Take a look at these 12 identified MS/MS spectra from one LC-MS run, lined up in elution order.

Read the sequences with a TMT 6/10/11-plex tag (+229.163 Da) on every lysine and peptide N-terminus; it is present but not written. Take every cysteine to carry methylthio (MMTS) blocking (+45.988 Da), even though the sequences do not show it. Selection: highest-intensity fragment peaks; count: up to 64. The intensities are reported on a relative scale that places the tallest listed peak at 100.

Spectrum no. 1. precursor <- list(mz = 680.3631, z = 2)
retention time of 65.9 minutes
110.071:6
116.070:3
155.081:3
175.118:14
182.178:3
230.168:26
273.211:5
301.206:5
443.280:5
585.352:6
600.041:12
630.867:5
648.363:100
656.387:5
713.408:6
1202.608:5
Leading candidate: AAAAAAGPEM[Oxidation]VR (0.99)
Peak labels: y1 (175.118), cleaved tag (230.168), a1 (273.211), b1 (301.206), b3 (443.280), b5 (585.352), parent-CH4SO^2+ (648.363), b6 (656.387), b7 (713.408)

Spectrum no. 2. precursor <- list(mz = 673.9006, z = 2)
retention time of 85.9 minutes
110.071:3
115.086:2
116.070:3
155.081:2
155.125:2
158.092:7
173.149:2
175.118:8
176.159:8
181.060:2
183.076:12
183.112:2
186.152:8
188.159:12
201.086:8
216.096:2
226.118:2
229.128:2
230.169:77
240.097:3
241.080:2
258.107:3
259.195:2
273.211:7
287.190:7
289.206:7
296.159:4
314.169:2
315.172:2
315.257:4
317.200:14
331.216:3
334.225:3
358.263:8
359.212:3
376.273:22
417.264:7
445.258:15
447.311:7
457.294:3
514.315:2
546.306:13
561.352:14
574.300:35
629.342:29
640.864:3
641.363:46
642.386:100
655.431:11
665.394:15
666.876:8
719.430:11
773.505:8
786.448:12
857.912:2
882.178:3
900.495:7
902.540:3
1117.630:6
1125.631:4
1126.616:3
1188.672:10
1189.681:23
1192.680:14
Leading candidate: SQEVINAK (0.99)
Peak labels: cleaved tag (230.169), a1 (289.206), b1 (317.200), y1-H2O (358.263), y1 (376.273), a2 (417.264), b2 (445.258), y2 (447.311), a3 (546.306), y3 (561.352), b3 (574.300), parent-NH3^2+ (665.394), y5 (773.505), b5 (786.448), b6 (900.495), y6 (902.540)

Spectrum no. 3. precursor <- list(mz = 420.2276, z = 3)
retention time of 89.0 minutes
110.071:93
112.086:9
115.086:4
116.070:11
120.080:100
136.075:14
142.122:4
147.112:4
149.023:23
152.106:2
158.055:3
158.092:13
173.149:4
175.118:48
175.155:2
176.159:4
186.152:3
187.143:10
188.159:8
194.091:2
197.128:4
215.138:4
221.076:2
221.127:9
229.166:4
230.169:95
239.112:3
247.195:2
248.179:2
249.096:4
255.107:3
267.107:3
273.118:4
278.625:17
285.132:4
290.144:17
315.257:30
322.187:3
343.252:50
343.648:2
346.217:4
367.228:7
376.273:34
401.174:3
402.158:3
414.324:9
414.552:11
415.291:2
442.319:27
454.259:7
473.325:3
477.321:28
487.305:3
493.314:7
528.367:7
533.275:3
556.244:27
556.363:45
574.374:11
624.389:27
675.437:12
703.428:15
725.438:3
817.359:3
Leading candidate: LVNFHEDR (0.99)
Peak labels: H immonium (110.071), R-NH3 immonium (112.086), F immonium (120.080), y1-NH3 (158.092), y1 (175.118), cleaved tag (230.169), internal HE-CO (239.112), internal HE-H2O (249.096), internal HE (267.107), y2-NH3 (273.118), y4^2+ (278.625), internal FH (285.132), y2 (290.144), a1 (315.257), b1 (343.252), y5-NH3^2+ (343.648), y3-H2O (401.174), y3-NH3 (402.158), a2 (414.324), parent-NH3^3+ (414.552), b2 (442.319), a3 (528.367), y4 (556.244), b3 (556.363), a4 (675.437), b4 (703.428), y6 (817.359)

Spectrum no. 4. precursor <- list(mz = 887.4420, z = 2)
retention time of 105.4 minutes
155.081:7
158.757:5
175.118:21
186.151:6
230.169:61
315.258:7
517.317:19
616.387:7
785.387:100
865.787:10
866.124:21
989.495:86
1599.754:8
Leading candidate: LSSVEEDPGVNQDR (0.90)
Peak labels: internal PG (155.081), y1 (175.118), cleaved tag (230.169), a1 (315.258), b3 (517.317), b4 (616.387), y7 (785.387), b7 (989.495), b13 (1599.754)

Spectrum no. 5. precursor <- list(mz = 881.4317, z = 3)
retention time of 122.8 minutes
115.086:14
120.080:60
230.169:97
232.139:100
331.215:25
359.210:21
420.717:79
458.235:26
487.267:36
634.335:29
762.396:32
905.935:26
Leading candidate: EAGFQALEEQNQVEPREPEGR (0.90)
Peak labels: F immonium (120.080), cleaved tag (230.169), y2 (232.139), a1 (331.215), b1 (359.210), y7^2+ (420.717), y4 (458.235), b3 (487.267), b4 (634.335), b5 (762.396)

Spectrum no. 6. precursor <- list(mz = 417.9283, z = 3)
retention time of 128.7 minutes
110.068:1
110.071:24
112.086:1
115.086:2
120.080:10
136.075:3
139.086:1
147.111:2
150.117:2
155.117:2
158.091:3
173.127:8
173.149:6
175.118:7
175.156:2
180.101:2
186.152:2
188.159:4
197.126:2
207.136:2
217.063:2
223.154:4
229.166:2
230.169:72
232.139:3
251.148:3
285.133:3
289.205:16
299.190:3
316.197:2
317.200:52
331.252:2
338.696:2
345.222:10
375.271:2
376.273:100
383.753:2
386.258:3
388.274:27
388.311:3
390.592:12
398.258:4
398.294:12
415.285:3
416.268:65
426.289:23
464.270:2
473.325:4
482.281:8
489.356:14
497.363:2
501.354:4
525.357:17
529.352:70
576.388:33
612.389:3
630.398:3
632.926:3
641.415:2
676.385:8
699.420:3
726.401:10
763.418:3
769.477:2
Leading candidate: SVLM[Oxidation]SLK (0.99)
Peak labels: cleaved tag (230.169), a1 (289.205), b1 (317.200), y1 (376.273), a2 (388.274), b2-H2O (398.258), b2 (416.268), y2 (489.356), a3 (501.354), b3 (529.352), y3 (576.388), b4-CH4SO (612.389), b4 (676.385), b5-CH4SO (699.420), b5 (763.418)

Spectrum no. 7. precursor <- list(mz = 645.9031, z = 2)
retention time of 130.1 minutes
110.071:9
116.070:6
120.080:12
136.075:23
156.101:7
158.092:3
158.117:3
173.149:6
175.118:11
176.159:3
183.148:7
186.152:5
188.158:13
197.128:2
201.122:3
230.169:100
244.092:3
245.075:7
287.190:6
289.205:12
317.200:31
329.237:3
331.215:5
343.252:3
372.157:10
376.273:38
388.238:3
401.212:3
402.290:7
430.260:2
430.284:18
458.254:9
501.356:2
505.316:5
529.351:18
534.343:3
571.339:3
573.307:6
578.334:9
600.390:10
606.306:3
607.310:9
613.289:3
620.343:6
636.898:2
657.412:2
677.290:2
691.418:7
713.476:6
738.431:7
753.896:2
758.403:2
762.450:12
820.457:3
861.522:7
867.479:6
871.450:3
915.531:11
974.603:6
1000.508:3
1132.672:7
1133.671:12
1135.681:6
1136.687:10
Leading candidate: SLVALSDK (0.99)
Peak labels: cleaved tag (230.169), a1 (289.205), b1 (317.200), y1 (376.273), a2 (402.290), b2 (430.284), a3 (501.356), b3 (529.351), y3 (578.334), b4 (600.390), parent-H2O^2+ (636.898), y4 (691.418), b5 (713.476), y5 (762.450), y6 (861.522), b7 (915.531), y7 (974.603)

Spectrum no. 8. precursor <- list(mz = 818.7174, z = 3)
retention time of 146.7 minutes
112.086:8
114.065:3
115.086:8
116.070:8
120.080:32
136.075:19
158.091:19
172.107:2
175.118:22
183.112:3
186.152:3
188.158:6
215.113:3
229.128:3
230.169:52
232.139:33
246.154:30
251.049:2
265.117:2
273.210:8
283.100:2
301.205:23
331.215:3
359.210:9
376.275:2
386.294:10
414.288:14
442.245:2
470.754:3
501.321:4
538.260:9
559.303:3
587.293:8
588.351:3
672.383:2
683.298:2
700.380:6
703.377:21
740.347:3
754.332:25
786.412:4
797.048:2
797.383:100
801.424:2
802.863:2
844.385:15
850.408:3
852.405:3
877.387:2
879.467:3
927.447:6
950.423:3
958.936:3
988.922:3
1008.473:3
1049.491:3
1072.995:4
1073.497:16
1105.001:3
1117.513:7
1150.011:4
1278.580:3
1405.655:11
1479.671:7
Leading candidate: AISSDM[Oxidation]FFGREVDSEYEAR (0.99)
Peak labels: R-NH3 immonium (112.086), F immonium (120.080), Y immonium (136.075), y1-NH3 (158.091), y1 (175.118), y2-NH3 (229.128), cleaved tag (230.169), y2 (246.154), a1 (273.210), b1 (301.205), a2 (386.294), b2 (414.288), b3 (501.321), y4 (538.260), b4 (588.351), b5 (703.377), y6 (754.332), b6-CH4SO (786.412), parent-CH4SO^3+ (797.383), y13^2+ (802.863), b6 (850.408), y8-H2O (950.423), b15^2+ (958.936), b17^2+ (1105.001)
Probably co-isolated: EGGGGITCVLQDGR [z=2] - y2 (232.139), b5 (587.293), b6 (700.380), b7 (801.424), b9 (1049.491), y13 (1278.580), b12 (1405.655)

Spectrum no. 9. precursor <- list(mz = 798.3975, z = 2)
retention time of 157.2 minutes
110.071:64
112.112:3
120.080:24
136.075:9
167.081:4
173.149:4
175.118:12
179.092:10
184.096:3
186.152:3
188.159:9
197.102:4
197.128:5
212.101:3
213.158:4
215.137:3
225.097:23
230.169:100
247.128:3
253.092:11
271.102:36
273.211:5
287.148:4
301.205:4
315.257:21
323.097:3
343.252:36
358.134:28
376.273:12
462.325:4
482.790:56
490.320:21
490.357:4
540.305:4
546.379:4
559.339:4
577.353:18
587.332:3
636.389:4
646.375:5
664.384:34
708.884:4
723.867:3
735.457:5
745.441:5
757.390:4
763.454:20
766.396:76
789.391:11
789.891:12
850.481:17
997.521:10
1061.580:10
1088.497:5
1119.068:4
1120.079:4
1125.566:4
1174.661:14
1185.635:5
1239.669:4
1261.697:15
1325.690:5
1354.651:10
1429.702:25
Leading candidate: IFSSVSM[Oxidation]QLSHD (0.99)
Peak labels: H immonium (110.071), F immonium (120.080), internal SH-CO (197.102), internal SH (225.097), cleaved tag (230.169), y2-H2O (253.092), y2 (271.102), a1 (315.257), b1 (343.252), y3 (358.134), a2 (462.325), b2 (490.320), b3-H2O (559.339), b3 (577.353), a4 (636.389), b4-H2O (646.375), b4 (664.384), a5 (735.457), b5-H2O (745.441), b5 (763.454), parent-CH4SO^2+ (766.396), parent-H2O^2+ (789.391), parent-H2O^2+ 13C (789.891), b6 (850.481), b7 (997.521), b8-CH4SO (1061.580), b8 (1125.566), b9-CH4SO (1174.661), b10-CH4SO (1261.697), b10 (1325.690)

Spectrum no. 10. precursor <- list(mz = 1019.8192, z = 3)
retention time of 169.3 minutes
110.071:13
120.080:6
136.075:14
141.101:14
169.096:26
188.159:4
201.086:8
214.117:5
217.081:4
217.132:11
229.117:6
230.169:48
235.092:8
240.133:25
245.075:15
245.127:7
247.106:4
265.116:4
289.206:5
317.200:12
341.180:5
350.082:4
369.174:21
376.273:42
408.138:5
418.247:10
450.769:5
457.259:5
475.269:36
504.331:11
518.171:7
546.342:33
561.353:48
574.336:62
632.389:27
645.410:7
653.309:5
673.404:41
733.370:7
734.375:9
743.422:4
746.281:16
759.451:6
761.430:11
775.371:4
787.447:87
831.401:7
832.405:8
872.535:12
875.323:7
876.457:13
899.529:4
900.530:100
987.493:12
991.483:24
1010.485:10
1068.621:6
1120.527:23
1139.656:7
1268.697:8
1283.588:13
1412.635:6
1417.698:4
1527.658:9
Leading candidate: STGVVNIPAAECLDEYEDDEAGQK (0.99)
Peak labels: Y immonium (136.075), internal PA-CO (141.101), internal PA (169.096), internal AE (201.086), internal VN (214.117), internal DE-CO (217.081), internal LD (229.117), cleaved tag (230.169), internal PAA (240.133), internal DE (245.075), a1 (289.206), b1 (317.200), internal AEC (350.082), internal PAAE (369.174), y1 (376.273), internal DEY (408.138), b2 (418.247), b3-H2O (457.259), b3 (475.269), y2 (504.331), internal PAAEC (518.171), a4 (546.342), y3 (561.353), b4 (574.336), y4 (632.389), a5 (645.410), b5 (673.404), y5-H2O (743.422), a6 (759.451), y5 (761.430), b6 (787.447), a7 (872.535), y6 (876.457), b7 (900.530), y7 (991.483), b9 (1068.621), y8 (1120.527), b10 (1139.656), b11 (1268.697), y9 (1283.588), y10 (1412.635), b12 (1417.698), y11 (1527.658)

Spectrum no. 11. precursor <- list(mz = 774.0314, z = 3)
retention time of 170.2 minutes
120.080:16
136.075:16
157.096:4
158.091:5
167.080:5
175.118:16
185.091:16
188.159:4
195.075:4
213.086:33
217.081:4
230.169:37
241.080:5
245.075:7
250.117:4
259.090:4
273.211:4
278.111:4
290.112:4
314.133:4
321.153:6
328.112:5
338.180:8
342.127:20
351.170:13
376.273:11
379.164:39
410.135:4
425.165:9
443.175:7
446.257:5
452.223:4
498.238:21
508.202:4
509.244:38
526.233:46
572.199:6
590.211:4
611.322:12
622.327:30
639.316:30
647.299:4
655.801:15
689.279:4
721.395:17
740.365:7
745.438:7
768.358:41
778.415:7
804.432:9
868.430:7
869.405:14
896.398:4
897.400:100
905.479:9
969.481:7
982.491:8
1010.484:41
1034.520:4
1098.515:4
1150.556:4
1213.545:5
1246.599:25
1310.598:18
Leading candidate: CFIEEIPDETM[Oxidation]VIGNYR (0.99)
Peak labels: F immonium (120.080), Y immonium (136.075), y1-NH3 (158.091), y1 (175.118), internal PD-CO (185.091), internal PD (213.086), internal DE-CO (217.081), cleaved tag (230.169), internal EE-H2O (241.080), internal DE (245.075), internal NY-CO (250.117), internal EE (259.090), internal NY (278.111), y2-NH3 (321.153), y2 (338.180), internal PDE (342.127), a1 (351.170), b1 (379.164), internal PDET (443.175), y3 (452.223), a2 (498.238), y4 (509.244), b2 (526.233), internal PDETM[Oxidation] (590.211), a3 (611.322), y5 (622.327), b3 (639.316), y11^2+ (655.801), internal PDETM[Oxidation]V (689.279), y6 (721.395), a4 (740.365), b4 (768.358), y7-CH4SO (804.432), y7 (868.430), a5 (869.405), b5 (897.400), y8-CH4SO (905.479), y8 (969.481), a6 (982.491), b6 (1010.484), y9-CH4SO (1034.520), y9 (1098.515), y10 (1213.545), y11-CH4SO (1246.599), y11 (1310.598)

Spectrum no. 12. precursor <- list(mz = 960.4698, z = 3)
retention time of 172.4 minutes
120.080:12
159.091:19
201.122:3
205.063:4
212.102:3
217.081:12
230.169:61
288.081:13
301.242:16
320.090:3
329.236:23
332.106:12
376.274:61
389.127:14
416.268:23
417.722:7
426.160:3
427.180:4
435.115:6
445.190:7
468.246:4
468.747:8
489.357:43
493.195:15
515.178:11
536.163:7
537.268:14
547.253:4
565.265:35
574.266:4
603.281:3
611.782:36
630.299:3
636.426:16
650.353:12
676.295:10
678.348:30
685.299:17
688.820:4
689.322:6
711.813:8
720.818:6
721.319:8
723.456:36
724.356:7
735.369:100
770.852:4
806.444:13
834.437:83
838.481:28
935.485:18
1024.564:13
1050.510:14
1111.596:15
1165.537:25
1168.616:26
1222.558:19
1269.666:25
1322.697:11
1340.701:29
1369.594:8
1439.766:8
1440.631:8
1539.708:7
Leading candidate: VSCLGVTDDGM[Oxidation]AVATGSWDSFLK (0.99)
Peak labels: F immonium (120.080), W immonium (159.091), internal VT (201.122), internal GM[Oxidation] (205.063), internal TD (217.081), cleaved tag (230.169), internal DDG (288.081), a1 (301.242), internal DGM[Oxidation] (320.090), b1 (329.236), internal TDD (332.106), y1 (376.274), internal TDDG (389.127), b2 (416.268), internal DDGM[Oxidation] (435.115), y2 (489.357), a3 (537.268), b3-H2O (547.253), b3 (565.265), y3 (636.426), a4 (650.353), b4 (678.348), y4 (723.456), b5 (735.369), a6 (806.444), b6 (834.437), y5 (838.481), b7 (935.485), y6 (1024.564), b8 (1050.510), y7 (1111.596), b9 (1165.537), y8 (1168.616), b10 (1222.558), y9 (1269.666), y10-H2O (1322.697), y10 (1340.701), b11 (1369.594), y11 (1439.766), b12 (1440.631), b13 (1539.708)

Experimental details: The study covers Mus musculus and Rattus norvegicus. The study asks how soluble guanylyl cyclase (GC1) alpha subunit transfers nitrosothiols to other proteins (transnitrosation) under oxidative stress, including to oxidized thioredoxin 1 and RhoA. Cysteine S-nitrosation targets were identified by TMT-labelled quantitative proteomics with biotin-switch enrichment of modified peptides. The protein sample was treated with trypsin for digestion. The experiment used Q Exactive HF as its mass spectrometer.